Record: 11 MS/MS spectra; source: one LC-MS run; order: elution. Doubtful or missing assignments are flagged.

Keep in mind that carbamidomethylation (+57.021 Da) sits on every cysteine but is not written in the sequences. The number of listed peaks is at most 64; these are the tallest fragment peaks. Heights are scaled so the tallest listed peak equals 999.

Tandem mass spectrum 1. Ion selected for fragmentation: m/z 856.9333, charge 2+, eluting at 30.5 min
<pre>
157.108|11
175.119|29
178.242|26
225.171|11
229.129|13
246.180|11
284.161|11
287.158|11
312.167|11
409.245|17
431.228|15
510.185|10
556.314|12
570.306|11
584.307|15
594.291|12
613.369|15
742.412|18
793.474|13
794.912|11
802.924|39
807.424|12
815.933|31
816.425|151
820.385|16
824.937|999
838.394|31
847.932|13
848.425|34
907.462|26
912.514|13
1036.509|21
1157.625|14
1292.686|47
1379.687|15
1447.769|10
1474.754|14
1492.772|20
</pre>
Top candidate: RILTEEGLGTSYM[Oxidation]AR
Reliability: 0.90
Molecular formula: C72H121N21O25S
Organism: Prevotella intermedia
Peak labels:
- y1, 175.119
- b5, 613.369
- b6, 742.412
- b8, 912.514
- b11, 1157.625
- y1-H2O, 157.108
- y2-NH3, 229.129
- y9-CH4SO, 907.462
- y10-CH4SO, 1036.509
- y13-CH4SO, 1379.687
- y14-CH4SO, 1492.772
- b11-H2O²⁺, 570.306
- b14-CH4SO, 1474.754
- parent-CH4SO²⁺, 824.937
- parent-H2O²⁺, 847.932
- parent-NH3²⁺, 848.425

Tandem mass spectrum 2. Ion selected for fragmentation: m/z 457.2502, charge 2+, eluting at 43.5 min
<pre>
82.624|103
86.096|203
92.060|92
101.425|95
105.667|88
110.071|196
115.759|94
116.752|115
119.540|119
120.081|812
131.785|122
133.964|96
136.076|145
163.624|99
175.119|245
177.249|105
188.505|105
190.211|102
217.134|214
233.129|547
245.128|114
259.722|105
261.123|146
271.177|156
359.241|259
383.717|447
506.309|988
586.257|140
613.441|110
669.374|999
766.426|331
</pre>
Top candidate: FPYFALR
Reliability: 0.99
Molecular formula: C47H64N10O9
Peak labels:
- y1, 175.119
- y3, 359.241
- y4, 506.309
- y5, 669.374
- y6, 766.426
- y6²⁺, 383.717
- b2, 245.128
- y2-NH3, 271.177
- a2, 217.134
- internal PY-CO, 233.129
- internal PY, 261.123
- immonium L/I, 86.096
- immonium F, 120.081
- immonium Y, 136.076

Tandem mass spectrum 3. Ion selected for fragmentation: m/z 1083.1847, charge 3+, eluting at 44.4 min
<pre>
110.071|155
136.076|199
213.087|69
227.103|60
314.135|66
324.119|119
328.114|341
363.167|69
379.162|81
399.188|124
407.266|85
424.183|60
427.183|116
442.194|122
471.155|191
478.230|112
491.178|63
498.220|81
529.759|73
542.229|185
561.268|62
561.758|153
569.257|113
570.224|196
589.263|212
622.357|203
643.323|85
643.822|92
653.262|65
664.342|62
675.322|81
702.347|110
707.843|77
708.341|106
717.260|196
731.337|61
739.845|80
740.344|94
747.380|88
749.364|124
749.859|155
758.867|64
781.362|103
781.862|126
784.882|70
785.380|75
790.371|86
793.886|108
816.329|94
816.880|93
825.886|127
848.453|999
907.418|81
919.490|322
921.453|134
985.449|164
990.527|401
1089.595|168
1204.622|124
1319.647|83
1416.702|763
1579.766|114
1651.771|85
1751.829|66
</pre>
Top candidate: QPDM[Oxidation]VM[Oxidation]VAVHLNETAYPDDVAAPESQFIK
Reliability: 0.90
Molecular formula: C142H219N35O48S2
Peak labels:
- y3, 407.266
- y5, 622.357
- y7, 848.453
- y8, 919.490
- y9, 990.527
- y10, 1089.595
- y11, 1204.622
- y12, 1319.647
- y13, 1416.702
- y14, 1579.766
- b3-NH3, 324.119
- b4-CH4SO, 424.183
- b4-NH3, 471.155
- b5-NH3, 570.224
- b6-NH3, 717.260
- b7-NH3, 816.329
- b9-H2O, 985.449
- b10-H2O²⁺, 561.758
- b12-H2O²⁺, 675.322
- b13-H2O²⁺, 739.845
- b15-H2O²⁺, 825.886
- b16-H2O²⁺, 907.418
- internal PD, 213.087
- internal PE, 227.103
- internal PES, 314.135
- internal PDD, 328.114
- internal SQF, 363.167
- internal PDDV, 427.183
- internal PESQ, 442.194
- internal YPDD, 491.178
- internal PDDVA, 498.220
- internal PDDVAA, 569.257
- internal PESQF, 589.263
- internal PESQFI, 702.347
- immonium H, 110.071
- immonium Y, 136.076
- b13-H2O²⁺ isotope, 740.344

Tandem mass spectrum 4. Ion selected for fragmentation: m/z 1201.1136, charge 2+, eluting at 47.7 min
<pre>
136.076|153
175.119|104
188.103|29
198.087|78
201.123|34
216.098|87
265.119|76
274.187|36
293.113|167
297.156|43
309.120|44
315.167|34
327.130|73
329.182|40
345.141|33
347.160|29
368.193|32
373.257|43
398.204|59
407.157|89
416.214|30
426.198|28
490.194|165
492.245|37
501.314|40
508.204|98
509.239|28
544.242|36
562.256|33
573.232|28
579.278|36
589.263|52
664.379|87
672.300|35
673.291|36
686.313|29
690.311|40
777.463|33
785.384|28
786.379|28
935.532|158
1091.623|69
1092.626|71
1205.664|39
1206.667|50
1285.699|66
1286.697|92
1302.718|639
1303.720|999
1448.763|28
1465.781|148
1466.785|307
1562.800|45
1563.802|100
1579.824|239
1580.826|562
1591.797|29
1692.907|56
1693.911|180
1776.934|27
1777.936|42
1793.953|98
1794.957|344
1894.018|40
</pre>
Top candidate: YENTVTINYPNGVGTIYQVVR at M+1
Reliability: 0.90
Molecular formula: C108H166N28O34
Peak labels:
- y1, 175.119
- y2, 274.187
- y3, 373.257
- y4, 501.314
- y5, 664.379
- y6, 777.463
- y8, 935.532
- y10, 1091.623
- y11, 1205.664
- y12, 1302.718
- y13, 1465.781
- y14, 1579.824
- y15, 1692.907
- y16, 1793.953
- b2, 293.113
- b3, 407.157
- b4, 508.204
- y12-NH3, 1285.699
- y13-NH3, 1448.763
- y14-NH3, 1562.800
- y16-NH3, 1776.934
- b4-H2O, 490.194
- b5-H2O, 589.263
- b6-H2O, 690.311
- a2, 265.119
- internal NT-CO, 188.103
- internal NT-H2O, 198.087
- internal TV, 201.123
- internal NT, 216.098
- internal NTV-H2O, 297.156
- internal NTV, 315.167
- internal ENT-H2O, 327.130
- internal TIN, 329.182
- internal ENT, 345.141
- internal PNGV, 368.193
- internal NTVT, 416.214
- internal TINY, 492.245
- immonium Y, 136.076
- y10 isotope, 1092.626
- y11 isotope, 1206.667
- y12-NH3 isotope, 1286.697
- y12 isotope, 1303.720
- y13 isotope, 1466.785
- y14-NH3 isotope, 1563.802
- y14 isotope, 1580.826
- y15 isotope, 1693.911
- y16-NH3 isotope, 1777.936
- y16 isotope, 1794.957

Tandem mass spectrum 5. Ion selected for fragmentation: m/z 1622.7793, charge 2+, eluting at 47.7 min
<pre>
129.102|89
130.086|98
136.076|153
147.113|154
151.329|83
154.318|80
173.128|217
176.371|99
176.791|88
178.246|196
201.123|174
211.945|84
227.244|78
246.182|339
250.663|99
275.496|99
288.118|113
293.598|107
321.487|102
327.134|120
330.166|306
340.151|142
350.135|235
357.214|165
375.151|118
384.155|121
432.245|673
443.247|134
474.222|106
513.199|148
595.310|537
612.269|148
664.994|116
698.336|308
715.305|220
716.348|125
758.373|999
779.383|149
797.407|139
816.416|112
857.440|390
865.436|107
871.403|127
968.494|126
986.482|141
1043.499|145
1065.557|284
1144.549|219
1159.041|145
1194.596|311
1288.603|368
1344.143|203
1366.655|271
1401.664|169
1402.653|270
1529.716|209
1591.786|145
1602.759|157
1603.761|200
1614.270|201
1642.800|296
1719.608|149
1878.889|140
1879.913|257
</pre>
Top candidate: TVEIDGTVLHEGDYLSLNGSTGEVYYGEVK
Reliability: 0.99
Molecular formula: C143H218N34O52
Peak labels:
- y1, 147.113
- y2, 246.182
- y4, 432.245
- y5, 595.310
- y6, 758.373
- y7, 857.440
- y8, 986.482
- y9, 1043.499
- y10, 1144.549
- y12, 1288.603
- y13, 1402.653
- y15, 1602.759
- y17, 1878.889
- y21²⁺, 1159.041
- y25²⁺, 1344.143
- y26²⁺, 1401.664
- b2, 201.123
- b3, 330.166
- b4, 443.247
- b7, 716.348
- b10, 1065.557
- b11, 1194.596
- b13, 1366.655
- b14, 1529.716
- b15, 1642.800
- y1-H2O, 129.102
- y1-NH3, 130.086
- y3-H2O, 357.214
- b7-H2O, 698.336
- b8-H2O, 797.407
- a2, 173.128
- parent-NH3²⁺, 1614.270
- internal TGE, 288.118
- internal YY, 327.134
- internal YGE, 350.135
- internal STGE, 375.151
- internal YYG, 384.155
- internal YYGE, 513.199
- immonium Y, 136.076
- y15 isotope, 1603.761

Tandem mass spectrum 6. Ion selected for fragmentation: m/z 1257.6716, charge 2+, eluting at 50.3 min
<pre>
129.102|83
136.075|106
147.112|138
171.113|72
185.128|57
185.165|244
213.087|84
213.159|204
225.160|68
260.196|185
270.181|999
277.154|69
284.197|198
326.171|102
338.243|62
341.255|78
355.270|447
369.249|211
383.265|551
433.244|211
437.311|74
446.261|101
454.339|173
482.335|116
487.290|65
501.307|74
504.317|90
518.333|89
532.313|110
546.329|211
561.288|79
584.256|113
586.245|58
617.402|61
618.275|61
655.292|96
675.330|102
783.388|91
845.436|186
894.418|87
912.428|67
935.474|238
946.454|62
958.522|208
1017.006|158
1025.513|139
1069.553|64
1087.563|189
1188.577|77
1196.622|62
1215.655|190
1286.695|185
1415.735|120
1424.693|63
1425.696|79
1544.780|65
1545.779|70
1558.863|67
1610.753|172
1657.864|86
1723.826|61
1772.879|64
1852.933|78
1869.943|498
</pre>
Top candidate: LVGLVYPDLEEAKELGLNDADIK
Reliability: 0.99
Molecular formula: C113H184N26O38
Peak labels:
- y1, 147.112
- y2, 260.196
- y4, 446.261
- y5, 561.288
- y6, 675.330
- y8, 845.436
- y9, 958.522
- y10, 1087.563
- y11, 1215.655
- y12, 1286.695
- y13, 1415.735
- y14, 1544.780
- y15, 1657.864
- y16, 1772.879
- y17, 1869.943
- y17²⁺, 935.474
- y18²⁺, 1017.006
- b2, 213.159
- b3, 270.181
- b4, 383.265
- b5, 482.335
- y1-H2O, 129.102
- y10-H2O, 1069.553
- a2, 185.165
- a4, 355.270
- a5, 454.339
- internal GL, 171.113
- internal PD, 213.087
- internal LGL, 284.197
- internal PDL, 326.171
- internal VGLV, 369.249
- internal GLVY, 433.244
- internal PDLEE, 584.256
- internal PDLEEA, 655.292
- immonium Y, 136.075
- y14 isotope, 1545.779

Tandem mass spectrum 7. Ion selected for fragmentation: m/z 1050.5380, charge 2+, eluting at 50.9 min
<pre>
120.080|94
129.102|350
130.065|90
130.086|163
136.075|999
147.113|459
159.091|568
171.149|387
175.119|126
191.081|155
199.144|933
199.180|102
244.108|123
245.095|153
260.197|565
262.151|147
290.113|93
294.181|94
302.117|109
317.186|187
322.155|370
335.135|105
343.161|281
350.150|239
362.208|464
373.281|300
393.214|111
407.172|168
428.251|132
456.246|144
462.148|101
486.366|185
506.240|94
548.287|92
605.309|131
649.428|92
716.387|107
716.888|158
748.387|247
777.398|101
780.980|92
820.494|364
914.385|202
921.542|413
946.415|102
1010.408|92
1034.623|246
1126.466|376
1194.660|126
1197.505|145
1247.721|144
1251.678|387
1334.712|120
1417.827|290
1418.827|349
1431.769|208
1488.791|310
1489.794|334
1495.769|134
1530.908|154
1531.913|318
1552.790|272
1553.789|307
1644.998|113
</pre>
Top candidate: VVYWGPM[Oxidation]GCLTGNYLILK
Reliability: 0.99
Molecular formula: C98H150N22O25S2
Peak labels:
- y1, 147.113
- y2, 260.197
- y3, 373.281
- y4, 486.366
- y5, 649.428
- y7, 820.494
- y8, 921.542
- y9, 1034.623
- y10, 1194.660
- y11, 1251.678
- y13, 1495.769
- y13²⁺, 748.387
- y14, 1552.790
- b2, 199.144
- b3, 362.208
- b4, 548.287
- b5, 605.309
- y1-H2O, 129.102
- y1-NH3, 130.086
- y12-CH4SO, 1334.712
- y13-CH4SO, 1431.769
- y13-CH4SO²⁺, 716.387
- y14-CH4SO, 1488.791
- a2, 171.149
- internal WG, 244.108
- internal PM[Oxidation], 245.095
- internal GPM[Oxidation], 302.117
- internal YW-CO, 322.155
- internal GNY, 335.135
- internal YW, 350.150
- internal YWG, 407.172
- internal PM[Oxidation]GC, 462.148
- internal VYWG, 506.240
- immonium Y, 136.075
- immonium W, 159.091
- y13-CH4SO²⁺ isotope, 716.888
- y14-CH4SO isotope, 1489.794
- y14 isotope, 1553.789

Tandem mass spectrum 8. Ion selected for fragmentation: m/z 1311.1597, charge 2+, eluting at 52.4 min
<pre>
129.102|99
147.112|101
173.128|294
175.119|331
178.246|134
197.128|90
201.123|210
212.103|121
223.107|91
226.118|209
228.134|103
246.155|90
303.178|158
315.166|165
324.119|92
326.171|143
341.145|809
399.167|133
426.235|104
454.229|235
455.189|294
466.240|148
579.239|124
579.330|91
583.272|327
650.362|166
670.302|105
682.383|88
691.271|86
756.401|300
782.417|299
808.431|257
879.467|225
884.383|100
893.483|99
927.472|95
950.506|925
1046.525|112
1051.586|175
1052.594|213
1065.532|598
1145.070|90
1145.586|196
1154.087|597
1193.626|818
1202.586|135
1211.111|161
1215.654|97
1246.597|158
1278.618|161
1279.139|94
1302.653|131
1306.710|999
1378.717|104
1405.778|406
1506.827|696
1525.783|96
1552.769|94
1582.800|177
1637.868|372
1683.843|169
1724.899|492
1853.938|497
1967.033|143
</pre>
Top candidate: SINPQDIESMTVLKDAASAALYGAR
Reliability: 0.99
Molecular formula: C112H185N31O39S
Peak labels:
- y1, 175.119
- y2, 246.155
- y3, 303.178
- y4, 466.240
- y5, 579.330
- y6, 650.362
- y8, 808.431
- y9, 879.467
- y10, 950.506
- y11, 1065.532
- y12, 1193.626
- y13, 1306.710
- y14, 1405.778
- y15, 1506.827
- y16, 1637.868
- y17, 1724.899
- y18, 1853.938
- y18²⁺, 927.472
- y19, 1967.033
- y22²⁺, 1154.087
- y23²⁺, 1211.111
- b2, 201.123
- b3, 315.166
- y22-H2O²⁺, 1145.070
- y23-NH3²⁺, 1202.586
- a2, 173.128
- parent-NH3²⁺, 1302.653
- internal NP, 212.103
- internal PQ, 226.118
- internal IN, 228.134
- internal PQD, 341.145
- internal PQDI, 454.229
- internal NPQD, 455.189
- internal PQDIE, 583.272
- internal PQDIES, 670.302

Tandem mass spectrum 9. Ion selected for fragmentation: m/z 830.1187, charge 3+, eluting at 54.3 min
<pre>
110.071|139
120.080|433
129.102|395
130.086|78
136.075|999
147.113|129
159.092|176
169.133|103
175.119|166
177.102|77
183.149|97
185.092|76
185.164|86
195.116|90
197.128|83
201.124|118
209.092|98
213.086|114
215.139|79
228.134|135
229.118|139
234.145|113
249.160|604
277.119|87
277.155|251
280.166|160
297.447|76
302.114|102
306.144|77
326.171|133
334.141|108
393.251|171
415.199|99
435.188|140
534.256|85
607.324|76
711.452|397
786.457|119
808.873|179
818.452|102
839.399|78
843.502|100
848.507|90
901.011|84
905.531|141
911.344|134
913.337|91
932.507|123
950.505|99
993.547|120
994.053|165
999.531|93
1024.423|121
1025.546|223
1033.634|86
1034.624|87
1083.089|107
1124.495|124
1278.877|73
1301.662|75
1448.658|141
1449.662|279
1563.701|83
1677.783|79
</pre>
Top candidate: EPVIWDILENVM[Oxidation]KGHPVLLNR
Reliability: 0.90
Molecular formula: C113H182N30O31S
Organism: Prevotella intermedia
Peak labels:
- y1, 175.119
- y6, 711.452
- y7, 848.507
- y8, 905.531
- y9, 1033.634
- y14²⁺, 818.452
- y16²⁺, 932.507
- y17²⁺, 1025.546
- b3, 326.171
- y14-CH4SO²⁺, 786.457
- y17-CH4SO²⁺, 993.547
- b2-H2O, 209.092
- b5-H2O, 607.324
- internal IWD, 415.199
- immonium H, 110.071
- immonium W, 159.092
- y17-CH4SO²⁺ isotope, 994.053

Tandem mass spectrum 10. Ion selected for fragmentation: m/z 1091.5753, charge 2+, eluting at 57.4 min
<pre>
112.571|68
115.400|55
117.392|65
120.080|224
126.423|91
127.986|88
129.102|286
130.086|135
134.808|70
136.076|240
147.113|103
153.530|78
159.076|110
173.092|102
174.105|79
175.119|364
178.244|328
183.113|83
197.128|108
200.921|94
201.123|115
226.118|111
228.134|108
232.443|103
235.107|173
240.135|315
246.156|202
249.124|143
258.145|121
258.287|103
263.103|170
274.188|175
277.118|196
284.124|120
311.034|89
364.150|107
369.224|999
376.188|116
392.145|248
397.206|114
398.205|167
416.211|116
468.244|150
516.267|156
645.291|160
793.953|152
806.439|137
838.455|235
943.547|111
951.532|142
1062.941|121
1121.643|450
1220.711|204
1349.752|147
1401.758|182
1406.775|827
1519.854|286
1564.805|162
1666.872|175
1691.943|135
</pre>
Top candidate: DFEVTALGEVGLLNNQIPPR
Reliability: 0.99
Molecular formula: C97H156N26O31
Peak labels:
- y1, 175.119
- y3, 369.224
- y7, 838.455
- y8, 951.532
- y10, 1121.643
- y11, 1220.711
- y12, 1349.752
- y13, 1406.775
- y14, 1519.854
- y16, 1691.943
- b2, 263.103
- b3, 392.145
- b6-H2O, 645.291
- a2, 235.107
- a3, 364.150
- internal TA, 173.092
- internal VT-H2O, 183.113
- internal VT, 201.123
- internal LN, 228.134
- internal FE-CO, 249.124
- internal FE, 277.118
- internal FEV, 376.188
- immonium F, 120.080

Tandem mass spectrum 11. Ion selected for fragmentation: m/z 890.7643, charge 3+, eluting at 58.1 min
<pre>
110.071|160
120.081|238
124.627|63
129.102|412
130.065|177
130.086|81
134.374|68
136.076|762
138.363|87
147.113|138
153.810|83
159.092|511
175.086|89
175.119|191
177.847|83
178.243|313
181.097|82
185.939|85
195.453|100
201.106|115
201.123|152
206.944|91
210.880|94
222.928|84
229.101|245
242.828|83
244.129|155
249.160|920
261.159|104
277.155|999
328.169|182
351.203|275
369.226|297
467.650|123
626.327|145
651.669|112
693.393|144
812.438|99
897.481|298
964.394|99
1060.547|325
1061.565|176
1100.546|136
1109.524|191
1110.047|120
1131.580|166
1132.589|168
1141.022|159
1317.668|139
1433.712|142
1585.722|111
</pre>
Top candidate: IYLPM[Oxidation]VGMM[Oxidation]GIDWAYGFDKVFGK
Reliability: 0.30
Other possibilities: IYLPM[Oxidation]VGM[Oxidation]MGIDWAYGFDKVFGK (0.30); IYLPMVGM[Oxidation]M[Oxidation]GIDWAYGFDKVFGK (0.25)
The peaks do not settle the modification site.
Peak labels for the first candidate:
- y1, 147.113
- y3, 351.203
- y6, 693.393
- y8, 897.481
- y9, 1060.547
- y10, 1131.580
- y11, 1317.668
- y20²⁺, 1141.022
- b2, 277.155
- y1-H2O, 129.102
- y1-NH3, 130.086
- a2, 249.160
- internal DK, 244.129
- immonium F, 120.081
- immonium Y, 136.076
- immonium W, 159.092
- y10 isotope, 1132.589

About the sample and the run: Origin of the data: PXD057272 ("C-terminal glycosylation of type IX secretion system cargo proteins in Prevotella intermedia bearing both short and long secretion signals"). The sample comes from Prevotella intermedia ATCC 25611 = DSM 20706. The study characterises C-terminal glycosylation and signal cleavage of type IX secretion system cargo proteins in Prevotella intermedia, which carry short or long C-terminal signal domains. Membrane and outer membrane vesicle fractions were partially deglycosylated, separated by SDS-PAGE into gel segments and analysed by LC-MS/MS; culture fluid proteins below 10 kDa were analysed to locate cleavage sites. Recorded for this sample: strain: ATCC 25611; medium: brain-heart infusion and tryptic soy broth with hemin, vitamin K and cysteine; time: 24 h growth. Proteins were cut into peptides with trypsin. The experiment used Orbitrap Fusion Lumos as its mass spectrometer.